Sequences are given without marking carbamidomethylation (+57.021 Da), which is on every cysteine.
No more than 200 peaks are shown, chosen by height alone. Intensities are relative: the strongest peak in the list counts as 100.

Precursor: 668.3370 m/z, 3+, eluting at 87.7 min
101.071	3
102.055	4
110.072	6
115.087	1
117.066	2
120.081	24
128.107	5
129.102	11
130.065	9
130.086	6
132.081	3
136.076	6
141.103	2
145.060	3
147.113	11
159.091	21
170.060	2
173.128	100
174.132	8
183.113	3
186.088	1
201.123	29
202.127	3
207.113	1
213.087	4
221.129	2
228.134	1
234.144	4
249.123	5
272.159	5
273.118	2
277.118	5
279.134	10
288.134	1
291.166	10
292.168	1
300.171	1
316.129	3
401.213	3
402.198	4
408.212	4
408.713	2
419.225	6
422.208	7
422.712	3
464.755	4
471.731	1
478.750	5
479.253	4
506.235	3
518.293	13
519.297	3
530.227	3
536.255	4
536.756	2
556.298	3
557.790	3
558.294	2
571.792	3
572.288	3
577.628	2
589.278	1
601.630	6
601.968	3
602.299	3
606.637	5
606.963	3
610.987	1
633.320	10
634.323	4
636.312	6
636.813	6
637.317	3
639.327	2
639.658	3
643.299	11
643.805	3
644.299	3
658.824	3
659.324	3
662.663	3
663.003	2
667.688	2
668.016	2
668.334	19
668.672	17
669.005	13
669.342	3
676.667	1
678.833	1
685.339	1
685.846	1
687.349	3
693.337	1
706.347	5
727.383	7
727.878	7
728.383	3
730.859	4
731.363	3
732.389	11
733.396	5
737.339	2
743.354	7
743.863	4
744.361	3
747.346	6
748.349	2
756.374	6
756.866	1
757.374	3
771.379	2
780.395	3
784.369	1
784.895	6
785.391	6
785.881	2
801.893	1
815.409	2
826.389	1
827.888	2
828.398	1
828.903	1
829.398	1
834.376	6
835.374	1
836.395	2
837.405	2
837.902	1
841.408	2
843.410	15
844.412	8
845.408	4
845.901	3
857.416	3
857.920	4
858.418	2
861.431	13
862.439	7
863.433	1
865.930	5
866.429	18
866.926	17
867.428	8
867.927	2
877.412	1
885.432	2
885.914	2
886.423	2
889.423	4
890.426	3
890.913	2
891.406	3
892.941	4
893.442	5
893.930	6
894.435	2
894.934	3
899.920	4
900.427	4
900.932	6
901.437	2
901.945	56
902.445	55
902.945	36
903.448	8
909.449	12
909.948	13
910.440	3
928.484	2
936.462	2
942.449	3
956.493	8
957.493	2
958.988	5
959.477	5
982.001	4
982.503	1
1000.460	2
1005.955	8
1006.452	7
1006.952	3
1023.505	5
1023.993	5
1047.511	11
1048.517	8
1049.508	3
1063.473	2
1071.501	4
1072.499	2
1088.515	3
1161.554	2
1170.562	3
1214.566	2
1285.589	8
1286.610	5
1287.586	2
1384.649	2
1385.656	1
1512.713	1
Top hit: SIAYDRHLWEVDVQGSK
Probability: 0.99
Modifications: none; Calculated mass: 2001.9908 Da; Mass error: -0.8 ppm; Bonds covered: 16 of 16; Taxon: Homo sapiens; Measured neutral mass: 2001.989 Da
Explained peaks: 147.113 y1, 234.144 y2, 291.166 y3, 419.225 y4, 518.293 y5, 633.320 y6, 732.389 y7, 861.431 y8, 1047.511 y9, 727.383 y12^2, 784.895 y13^2, 866.429 y14^2, 901.945 y15^2, 601.630 y15^3, 639.327 y16^3, 201.123 b2, 272.159 b3, 706.347 b6, 843.410 b7, 422.208 b7^2, 956.493 b8, 478.750 b8^2, 571.792 b9^2, 636.312 b10^2, 743.354 b12^2, 885.432 b15^2, 129.102 y1-H2O, 130.086 y1-NH3, 401.213 y4-H2O, 402.198 y4-NH3, 572.288 y10-NH3^2, 857.416 y14-H2O^2, 857.920 y14-NH3^2, 892.941 y15-H2O^2, 183.113 b2-H2O, 826.389 b7-NH3, 173.128 a2, 662.663 p-NH3^3, 668.334 p^3, 117.066 internal GS-CO, 145.060 internal GS, 186.088 internal QG, 228.134 internal VQ, 273.118 internal QGS, 288.134 internal WE-CO, 300.171 internal LW, 316.129 internal WE, 506.235 internal AYDR, 530.227 internal WEVD, 101.071 imm. Q, 102.055 imm. E, 110.072 imm. H, 136.076 imm. Y, 159.091 imm. W, 174.132 a2 isotope, 202.127 b2 isotope, 292.168 y3 isotope, 422.712 b7^2 isotope, 479.253 b8^2 isotope, 519.297 y5 isotope, 601.968 y15^3 isotope, 602.299 y15^3 2nd isotope, 634.323 y6 isotope, 636.813 b10^2 isotope, 637.317 b10^2 2nd isotope, 639.658 y16^3 isotope, 663.003 p-NH3^3 isotope, 668.672 p^3 isotope, 669.005 p^3 2nd isotope, 669.342 p^3 3rd isotope, 727.878 y12^2 isotope, 728.383 y12^2 2nd isotope, 733.396 y7 isotope, 785.391 y13^2 isotope, 844.412 b7 isotope, 845.408 b7 2nd isotope, 858.418 y14-NH3^2 isotope, 862.439 y8 isotope, 866.926 y14^2 isotope, 867.428 y14^2 2nd isotope, 867.927 y14^2 3rd isotope, 893.442 y15-H2O^2 isotope, 902.445 y15^2 isotope, 902.945 y15^2 2nd isotope, 903.448 y15^2 3rd isotope, 957.493 b8 isotope, 1048.517 y9 isotope

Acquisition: The sample under study is from Homo sapiens. Fragmentation | HCD.